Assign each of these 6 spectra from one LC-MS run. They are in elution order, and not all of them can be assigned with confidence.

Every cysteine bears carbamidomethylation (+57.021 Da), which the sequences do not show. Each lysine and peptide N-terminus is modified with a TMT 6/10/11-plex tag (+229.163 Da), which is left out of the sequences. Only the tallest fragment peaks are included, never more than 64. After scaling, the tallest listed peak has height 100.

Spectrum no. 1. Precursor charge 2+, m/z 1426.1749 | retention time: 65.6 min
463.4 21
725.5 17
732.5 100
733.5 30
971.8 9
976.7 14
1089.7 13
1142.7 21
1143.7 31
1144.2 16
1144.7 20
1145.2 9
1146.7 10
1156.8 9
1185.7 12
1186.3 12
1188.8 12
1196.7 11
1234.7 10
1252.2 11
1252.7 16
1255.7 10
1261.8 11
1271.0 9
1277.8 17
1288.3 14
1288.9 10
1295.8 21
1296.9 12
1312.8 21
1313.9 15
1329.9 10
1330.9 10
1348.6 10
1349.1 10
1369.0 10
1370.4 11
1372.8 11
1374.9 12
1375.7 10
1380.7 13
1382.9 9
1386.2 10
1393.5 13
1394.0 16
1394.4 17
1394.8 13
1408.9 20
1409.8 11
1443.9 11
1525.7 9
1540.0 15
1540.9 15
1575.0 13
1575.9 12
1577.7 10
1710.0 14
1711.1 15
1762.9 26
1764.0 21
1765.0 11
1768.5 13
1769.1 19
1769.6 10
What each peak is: 463.4 y2, 725.5 y4, 732.5 b5, 733.5 b5 isotope, 976.7 b7, 1089.7 b8, 1142.7 y9, 1146.7 b9, 1255.7 y10, 1277.8 b10, 1312.8 y11, 1313.9 y11 isotope, 1408.9 b11, 1409.8 b11 isotope, 1443.9 y12, 1540.0 b12, 1540.9 b12 isotope, 1575.0 y13, 1575.9 y13 isotope, 1710.0 b14, 1711.1 b14 isotope, 1762.9 y15, 1764.0 y15 isotope
Possible identities:
* TGQTDPFLGMMMGLGGGMDFDSK	very strong, 99%
Modified residues: only the fixed ones | Intensity explained: 47%

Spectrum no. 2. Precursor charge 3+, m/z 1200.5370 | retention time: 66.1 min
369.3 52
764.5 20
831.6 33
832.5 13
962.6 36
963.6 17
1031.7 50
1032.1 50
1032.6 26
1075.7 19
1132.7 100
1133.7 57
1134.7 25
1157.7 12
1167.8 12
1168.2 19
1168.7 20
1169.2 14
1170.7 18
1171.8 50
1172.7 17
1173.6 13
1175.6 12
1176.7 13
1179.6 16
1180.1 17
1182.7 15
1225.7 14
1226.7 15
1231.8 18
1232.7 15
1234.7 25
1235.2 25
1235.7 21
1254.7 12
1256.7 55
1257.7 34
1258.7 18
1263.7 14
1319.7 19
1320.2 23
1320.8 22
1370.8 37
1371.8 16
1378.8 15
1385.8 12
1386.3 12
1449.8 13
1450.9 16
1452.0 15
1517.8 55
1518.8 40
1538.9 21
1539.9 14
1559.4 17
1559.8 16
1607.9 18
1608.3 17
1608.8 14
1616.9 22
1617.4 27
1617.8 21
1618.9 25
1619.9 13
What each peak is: 369.3 y3, 831.6 y7, 832.5 y7 isotope, 962.6 y8, 963.6 y8 isotope, 1031.7 b16++, 1075.7 y9, 1132.7 y10, 1133.7 y10 isotope, 1157.7 b8, 1225.7 b19-H2O++, 1231.8 y11, 1232.7 y11 isotope, 1234.7 b19++, 1256.7 b9, 1257.7 b9 isotope, 1319.7 b21++, 1370.8 b10, 1371.8 b10 isotope, 1378.8 y12, 1517.8 b11, 1518.8 b11 isotope, 1538.9 y13, 1539.9 y13 isotope, 1618.9 b12, 1619.9 b12 isotope
Possible identities:
* GFAFDCDDVNFTTDNLCFVGLMSM(+15.99)IDPPR	moderate, 80%
* GFAFDCDDVNFTTDNLCFVGLM(+15.99)SMIDPPR	very weak, 10%
The fragments leave the site open.

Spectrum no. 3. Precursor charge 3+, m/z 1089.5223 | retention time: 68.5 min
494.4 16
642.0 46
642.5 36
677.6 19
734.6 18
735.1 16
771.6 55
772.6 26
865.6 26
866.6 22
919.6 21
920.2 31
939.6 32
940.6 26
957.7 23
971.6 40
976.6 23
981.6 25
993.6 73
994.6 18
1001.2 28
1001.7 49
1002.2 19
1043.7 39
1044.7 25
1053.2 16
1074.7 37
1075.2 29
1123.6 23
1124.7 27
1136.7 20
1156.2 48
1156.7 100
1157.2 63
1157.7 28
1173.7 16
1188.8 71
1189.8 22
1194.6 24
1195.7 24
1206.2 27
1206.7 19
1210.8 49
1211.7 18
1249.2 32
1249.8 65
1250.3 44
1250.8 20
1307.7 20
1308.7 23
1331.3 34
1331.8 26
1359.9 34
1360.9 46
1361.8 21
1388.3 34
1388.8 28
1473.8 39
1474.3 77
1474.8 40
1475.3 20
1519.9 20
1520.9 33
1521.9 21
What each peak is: -
Possible identities: no peptide assigned

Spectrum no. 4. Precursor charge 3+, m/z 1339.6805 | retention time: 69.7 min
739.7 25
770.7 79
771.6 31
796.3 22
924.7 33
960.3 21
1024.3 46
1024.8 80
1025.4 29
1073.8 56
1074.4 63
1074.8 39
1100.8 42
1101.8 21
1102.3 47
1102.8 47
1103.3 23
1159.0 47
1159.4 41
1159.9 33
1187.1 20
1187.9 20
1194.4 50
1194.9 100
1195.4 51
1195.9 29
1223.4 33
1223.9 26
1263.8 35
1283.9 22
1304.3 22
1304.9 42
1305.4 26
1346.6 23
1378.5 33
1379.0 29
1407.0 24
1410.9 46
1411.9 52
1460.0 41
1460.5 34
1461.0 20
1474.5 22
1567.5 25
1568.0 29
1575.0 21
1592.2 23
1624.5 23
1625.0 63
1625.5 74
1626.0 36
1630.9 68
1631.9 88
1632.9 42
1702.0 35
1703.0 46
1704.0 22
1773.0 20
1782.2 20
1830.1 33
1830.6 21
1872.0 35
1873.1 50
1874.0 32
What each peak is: 739.7 b9++, 770.7 y6, 771.6 y6 isotope, 796.3 b10++, 1024.3 b15++, 1073.8 b16++, 1100.8 y9, 1101.8 y9 isotope, 1102.3 b17++, 1159.0 b18++, 1194.4 b19++, 1263.8 y10, 1304.3 b21++, 1379.0 a8, 1407.0 b8, 1410.9 y11, 1624.5 b26++, 1630.9 y13, 1702.0 y14, 1703.0 y14 isotope, 1872.0 y16, 1873.1 y16 isotope
Possible identities:
* FDKEEEAVAIANAAEVGLAGYFYSQDPAQIWR	strong, 90%
Modified residues: only the fixed ones | Intensity explained: 36%

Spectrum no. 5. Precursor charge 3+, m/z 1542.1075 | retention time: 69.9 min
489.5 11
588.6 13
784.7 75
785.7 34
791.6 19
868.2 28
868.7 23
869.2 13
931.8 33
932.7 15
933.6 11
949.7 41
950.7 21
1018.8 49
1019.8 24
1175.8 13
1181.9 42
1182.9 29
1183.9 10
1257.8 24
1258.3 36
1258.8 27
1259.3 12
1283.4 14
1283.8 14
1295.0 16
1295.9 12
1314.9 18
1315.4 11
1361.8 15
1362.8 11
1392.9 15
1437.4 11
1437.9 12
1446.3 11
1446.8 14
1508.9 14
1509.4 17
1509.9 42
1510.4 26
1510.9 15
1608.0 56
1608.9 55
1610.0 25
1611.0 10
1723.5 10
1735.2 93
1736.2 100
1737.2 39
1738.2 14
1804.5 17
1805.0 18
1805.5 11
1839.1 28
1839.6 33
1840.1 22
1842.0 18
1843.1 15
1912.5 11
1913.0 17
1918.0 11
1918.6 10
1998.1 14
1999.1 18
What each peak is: 489.5 y2, 588.6 y3, 784.7 y5, 785.7 y5 isotope, 791.6 b4, 868.2 y13++, 931.8 y6, 932.7 y6 isotope, 949.7 b6, 950.7 b6 isotope, 1018.8 y7, 1019.8 y7 isotope, 1175.8 b8, 1181.9 y8, 1182.9 y8 isotope, 1257.8 y21++, 1295.0 y9, 1295.9 y9 isotope, 1361.8 b10, 1362.8 b10 isotope, 1508.9 b11, 1509.4 y26++, 1608.0 b12, 1608.9 b12 isotope, 1735.2 y13, 1736.2 y13 isotope, 1842.0 b14, 1843.1 b14 isotope, 1998.1 b16, 1999.1 b16 isotope
Possible identities:
* DIWFGTPEGEFVSM(+15.99)GVISDGNSYGVPDDLLYSFPVVIK	strong, 90%
Modified residues: oxidation on M14 | Intensity explained: 60%

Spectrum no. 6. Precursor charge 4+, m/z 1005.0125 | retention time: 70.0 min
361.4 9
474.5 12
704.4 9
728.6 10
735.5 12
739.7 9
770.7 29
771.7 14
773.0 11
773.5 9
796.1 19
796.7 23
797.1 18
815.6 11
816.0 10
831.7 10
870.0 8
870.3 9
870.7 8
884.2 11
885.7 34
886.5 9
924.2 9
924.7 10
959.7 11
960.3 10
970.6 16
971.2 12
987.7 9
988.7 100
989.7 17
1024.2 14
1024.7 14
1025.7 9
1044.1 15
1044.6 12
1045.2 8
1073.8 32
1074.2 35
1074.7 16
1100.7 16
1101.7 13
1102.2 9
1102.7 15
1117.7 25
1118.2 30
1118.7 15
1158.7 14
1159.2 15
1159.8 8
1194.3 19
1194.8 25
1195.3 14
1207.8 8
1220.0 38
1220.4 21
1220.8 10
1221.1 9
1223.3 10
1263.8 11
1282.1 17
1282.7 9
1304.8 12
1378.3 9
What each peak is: 361.4 y2, 474.5 y3, 704.4 b8++, 739.7 b9++, 770.7 y6, 771.7 y6 isotope, 796.1 b10++, 831.7 b3-H2O or b11++, 885.7 y7, 886.5 y7 isotope, 924.2 b13++, 959.7 b14++, 1024.2 b15++, 1073.8 b16++, 1100.7 y9, 1101.7 y9 isotope, 1102.2 b17++, 1158.7 b18++, 1194.3 b19++, 1263.8 y10
Possible identities:
* FDKEEEAVAIANAAEVGLAGYFYSQDPAQIWR	very strong, 99%
Modified residues: only the fixed ones | Intensity explained: 30%

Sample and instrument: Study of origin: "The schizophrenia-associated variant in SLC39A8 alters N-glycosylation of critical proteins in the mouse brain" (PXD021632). The sample is from Mus musculus. Experimental condition: material: cerebral cortex; time: adult; extract: N-glycopeptides (HILIC and multi-lectin enrichment, PNGase F deglycosylated); fraction: 13. Digestion protease: trypsin. Instrument = Orbitrap Fusion Lumos; fragmentation = CID. Fragment masses are of low resolution, good to about 0.5 m/z.